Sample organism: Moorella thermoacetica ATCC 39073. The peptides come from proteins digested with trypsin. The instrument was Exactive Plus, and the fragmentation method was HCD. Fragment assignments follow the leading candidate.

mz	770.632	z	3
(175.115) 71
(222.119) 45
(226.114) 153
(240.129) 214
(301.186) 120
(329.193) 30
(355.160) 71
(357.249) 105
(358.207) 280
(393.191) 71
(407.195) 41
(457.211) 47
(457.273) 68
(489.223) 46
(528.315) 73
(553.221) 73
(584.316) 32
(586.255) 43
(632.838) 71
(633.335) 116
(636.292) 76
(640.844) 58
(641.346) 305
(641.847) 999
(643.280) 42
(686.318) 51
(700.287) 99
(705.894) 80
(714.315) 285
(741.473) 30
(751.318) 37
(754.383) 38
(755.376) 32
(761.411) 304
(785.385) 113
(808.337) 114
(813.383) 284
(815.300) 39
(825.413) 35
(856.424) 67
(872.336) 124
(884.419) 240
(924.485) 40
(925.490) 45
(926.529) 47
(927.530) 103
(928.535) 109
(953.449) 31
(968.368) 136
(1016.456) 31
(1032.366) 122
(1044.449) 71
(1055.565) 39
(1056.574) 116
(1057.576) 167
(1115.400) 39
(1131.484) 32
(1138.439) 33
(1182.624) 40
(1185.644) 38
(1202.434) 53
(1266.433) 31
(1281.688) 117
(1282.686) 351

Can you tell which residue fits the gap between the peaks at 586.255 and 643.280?
Measured gap 57.025 versus residue mass 57.021: a match to glycine (G).

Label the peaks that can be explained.
393.191 y3 +AM[Oxidation]R
553.221 y4 +C[Carbamidomethyl]
700.287 y5 +F
872.336 y7 +GD
1032.366 y8 +C[Carbamidomethyl]
1266.433 y10 +SM[Oxidation]
457.211 b4
586.255 b5 +E
643.280 b6 +G
714.315 b7 +A
813.383 b8 +V
407.195 b8^2+
884.419 b9 +A
1044.449 b10 +C[Carbamidomethyl]
1131.484 b11 +S
329.193 y3-CH4SO
489.223 y4-CH4SO
636.292 y5-CH4SO
751.318 y6-CH4SO
808.337 y7-CH4SO
968.368 y8-CH4SO
1115.400 y9-CH4SO
1202.434 y10-CH4SO
686.318 a7
785.385 a8
856.424 a9
1016.456 a10

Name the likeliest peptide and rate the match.
ARNDEGAVAC[Carbamidomethyl]SM[Oxidation]C[Carbamidomethyl]GDFC[Carbamidomethyl]AM[Oxidation]R, near certain
Probable second peptide in the scan: EKPQEGEVIAVGPGK, 2+, precursor 769.42. Ions: y3 301.186, y4 358.207, y5 457.273, y6 528.315, y10 926.529, y11 1055.565